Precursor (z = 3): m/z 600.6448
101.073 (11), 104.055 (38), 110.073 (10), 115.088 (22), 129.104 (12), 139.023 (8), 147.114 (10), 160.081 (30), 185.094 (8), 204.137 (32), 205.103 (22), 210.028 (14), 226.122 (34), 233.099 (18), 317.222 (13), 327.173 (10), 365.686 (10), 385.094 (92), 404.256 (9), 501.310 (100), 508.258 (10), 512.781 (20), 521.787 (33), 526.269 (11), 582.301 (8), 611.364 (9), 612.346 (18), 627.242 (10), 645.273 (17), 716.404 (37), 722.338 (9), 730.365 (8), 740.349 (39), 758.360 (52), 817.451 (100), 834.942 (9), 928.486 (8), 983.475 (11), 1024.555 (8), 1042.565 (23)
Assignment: MTTSHSLPQTSQPSIGK (prob. 99%)
Calculated mass: 1798.8883 Da; Precursor mass error: +13.4 ppm; Share of listed intensity explained: 76%; Bonds covered: 11 of 16; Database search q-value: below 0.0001; Measured neutral mass: 1798.913 Da; Order taken from the database: T3-S6, P8-Q9, S11-Q12
Ion assignments: Q immonium = 101.073, M immonium = 104.055, H immonium = 110.073, y1-H2O = 129.104, y1 = 147.114, PS internal = 185.094, y2 = 204.137, a2 = 205.103, PQ internal = 226.122, b2 = 233.099, y3 = 317.222, PQT internal = 327.173, y4 = 404.256, y5 = 501.310, y10-H2O^2 = 512.781, y10^2 = 521.787, y6-H2O = 611.364, y6-NH3 = 612.346, b6 = 645.273, y7 = 716.404, a7 = 730.365, b7-H2O = 740.349, b7 = 758.360, y8 = 817.451, y16^2 = 834.942, y9-NH3 = 928.486, b9 = 983.475, y10-H2O = 1024.555, y10 = 1042.565

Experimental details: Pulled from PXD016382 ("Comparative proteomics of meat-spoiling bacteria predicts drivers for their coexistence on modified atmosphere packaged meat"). Sample details: material: bacterial cells; medium: meat simulation medium; time: exponential growth phase. Digestion: trypsin. Instrument: Q Exactive HF-X, HCD.